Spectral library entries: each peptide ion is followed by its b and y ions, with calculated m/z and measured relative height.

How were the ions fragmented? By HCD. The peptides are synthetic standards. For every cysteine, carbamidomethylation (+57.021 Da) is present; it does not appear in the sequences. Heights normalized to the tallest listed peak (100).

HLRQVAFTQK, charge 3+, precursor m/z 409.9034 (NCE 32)
(353.211,100%) b6++
(426.746,43%) b7++
(317.693,40%) b5++
(705.415,33%) b6
(147.113,27%) y1
(268.159,17%) b4++
(477.269,17%) b8++
(852.484,16%) b7
(251.150,12%) b2
(545.822,12%) y9++
(634.378,10%) b5
(376.219,8%) y3
(407.251,7%) b3
(535.310,7%) b4
(523.287,6%) y4
(204.129,5%) b3++
(594.325,5%) y5
(275.171,4%) y2
(489.280,4%) y8++
(953.532,3%) b8
(541.299,2%) b9++

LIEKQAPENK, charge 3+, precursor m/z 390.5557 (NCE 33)
(487.251,100%) y4
(261.156,64%) y2
(147.113,51%) y1
(558.288,43%) y5
(244.129,37%) y4++
(814.442,21%) y7
(686.347,20%) y6
(390.198,14%) y3
(407.725,13%) y7++
(612.372,11%) b5
(227.175,8%) b2
(472.246,7%) y8++
(943.484,6%) y8

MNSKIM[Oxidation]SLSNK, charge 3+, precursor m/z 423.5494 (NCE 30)
(548.304,100%) y5
(348.188,82%) y3
(808.423,47%) y7
(147.113,45%) y1
(695.339,45%) y6
(261.156,42%) y2
(512.279,25%) y9++
(569.300,17%) y10++
(574.302,14%) b5
(461.218,13%) b4
(404.715,8%) y7++
(468.763,8%) y8++
(361.172,3%) b6++

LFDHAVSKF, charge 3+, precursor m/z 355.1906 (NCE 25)
(475.740,100%) y8++
(402.206,48%) y7++
(166.086,42%) y1
(344.692,38%) y6++
(551.319,18%) y5
(381.213,11%) y3
(294.181,10%) y2
(480.282,10%) y4
(803.405,10%) y7
(688.378,8%) y6
(257.126,3%) b4++
(261.160,3%) b2

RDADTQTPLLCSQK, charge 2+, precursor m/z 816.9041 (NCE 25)
(788.353,100%) b7
(458.199,93%) b4
(1111.574,80%) b10
(845.455,71%) y7
(1175.609,69%) y10
(522.234,59%) y4
(998.490,57%) b9
(1271.605,44%) b11
(362.203,43%) y3
(635.318,31%) y5
(147.113,25%) y1
(946.503,25%) y8
(687.306,23%) b6
(1486.695,23%) b13
(556.291,20%) b10++
(275.171,16%) y2
(272.135,11%) b2
(743.851,11%) b13++
(1358.637,11%) b12
(499.749,10%) b9++

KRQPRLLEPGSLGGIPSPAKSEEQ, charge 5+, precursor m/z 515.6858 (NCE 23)
(486.735,100%) y9++
(631.870,67%) b11++
(394.693,58%) y7++
(745.434,57%) b14++
(788.378,40%) y7
(588.354,35%) b10++
(511.317,28%) b8++
(801.976,25%) b15++
(147.076,23%) y1
(972.463,17%) y9
(497.291,16%) b14+++
(600.299,12%) y12++
(421.582,10%) b11+++
(534.986,10%) b15+++
(688.412,10%) b12++
(459.277,8%) b12+++
(620.289,8%) y5
(691.326,8%) y6
(392.572,7%) b10+++
(341.214,6%) b8+++
(373.565,6%) b9+++
(875.411,4%) y8
(543.277,3%) y10++
(596.348,3%) b17+++
(656.841,3%) y13++
(492.194,2%) y4
(567.337,2%) b16+++
(716.923,2%) b13++
(276.119,1%) y2

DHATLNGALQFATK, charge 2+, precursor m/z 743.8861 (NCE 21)
(253.093,100%) b2
(324.130,65%) b3
(949.510,65%) y9
(1234.679,61%) y12
(1163.642,52%) y11
(425.178,39%) b4
(686.373,39%) y13++
(835.467,39%) y8
(538.262,35%) b5
(1062.594,32%) y10
(652.305,26%) b6
(466.266,23%) y4
(248.160,16%) y2
(594.325,16%) y5
(707.409,16%) y6
(319.198,13%) y3
(780.363,13%) b8
(893.448,13%) b9
(1021.506,13%) b10
(1239.612,13%) b12
(147.113,10%) y1
(1168.575,10%) b11
(709.326,6%) b7
(778.446,6%) y7
(1340.659,6%) b13
(620.309,3%) b12++
(670.833,3%) b13++

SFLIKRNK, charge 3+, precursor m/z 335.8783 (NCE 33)
(545.352,100%) y4
(658.436,59%) y5
(417.257,55%) y3
(147.113,33%) y1
(329.722,21%) y5++
(386.264,17%) y6++
(261.156,9%) y2
(273.180,8%) y4++
(235.108,6%) b2
(771.520,6%) y6
(209.132,3%) y3++

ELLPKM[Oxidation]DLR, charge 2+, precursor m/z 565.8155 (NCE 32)
(288.203,100%) y2
(775.413,91%) y6
(243.134,82%) b2
(388.210,72%) y6++
(356.218,28%) b3
(444.752,24%) y7++
(550.265,10%) y4
(888.497,10%) y7
(678.360,8%) y5
(843.428,8%) b7
(175.119,7%) y1
(339.684,5%) y5++
(403.230,3%) y3
(501.294,3%) y8++

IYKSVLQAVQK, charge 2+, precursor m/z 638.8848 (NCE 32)
(872.520,100%) y8
(500.811,69%) y9++
(1000.615,51%) y9
(686.420,35%) y6
(582.343,30%) y10++
(147.113,27%) y1
(573.336,25%) y5
(445.277,19%) y4
(492.282,19%) b4
(275.171,18%) y2
(277.155,14%) b2
(374.240,11%) y3
(1163.678,8%) y10
(405.250,5%) b3
(591.350,5%) b5
(903.530,5%) b8
(704.434,4%) b6
(1002.598,4%) b9
(452.269,2%) b8++
(832.493,2%) b7

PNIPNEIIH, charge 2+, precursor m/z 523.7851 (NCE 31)
(156.077,100%) y1
(212.103,90%) b2
(722.383,53%) y6
(325.187,21%) b3
(269.161,13%) y2
(835.467,9%) y7
(361.695,7%) y6++
(949.510,5%) y8
(382.245,4%) y3
(665.325,3%) b6
(778.409,3%) b7
(891.493,3%) b8
(511.287,2%) y4
(418.237,1%) y7++

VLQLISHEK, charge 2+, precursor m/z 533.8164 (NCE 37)
(726.414,100%) y6
(500.246,97%) y4
(613.330,71%) y5
(854.473,56%) y7
(413.214,48%) y3
(213.160,47%) b2
(341.218,37%) b3
(276.155,20%) y2
(967.557,18%) y8
(147.113,14%) y1
(484.282,8%) y8++
(307.169,6%) y5++
(454.302,6%) b4
(427.740,3%) y7++

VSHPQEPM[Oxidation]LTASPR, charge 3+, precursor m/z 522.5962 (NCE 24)
(531.289,100%) y5
(461.708,79%) b8++
(444.734,70%) y8++
(430.241,68%) y4
(644.373,56%) y6
(678.321,44%) b6
(388.190,40%) b7++
(922.409,30%) b8
(568.774,26%) b10++
(359.204,24%) y3
(518.250,20%) b9++
(324.167,15%) b3
(266.148,10%) y5++
(549.278,8%) b5
(621.811,8%) y11++
(1035.493,7%) b9
(322.690,6%) y6++
(791.408,5%) y7
(272.172,4%) y2
(604.292,4%) b11++
(339.664,3%) b6++
(733.856,3%) y13++
(509.255,2%) y9++
(775.373,2%) b7
(888.461,2%) y8
(175.119,1%) y1
(690.340,1%) y12++
(1017.503,1%) y9

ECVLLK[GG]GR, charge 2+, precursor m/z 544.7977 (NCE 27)
(700.446,100%) y5
(587.362,95%) y4
(474.278,74%) y3
(799.515,59%) y6
(290.081,39%) b2
(232.140,34%) y2
(389.149,24%) b3
(502.233,9%) b4
(480.276,8%) y7++
(350.727,7%) y5++
(400.261,6%) y6++
(857.455,3%) b6
(294.185,2%) y4++
(615.317,2%) b5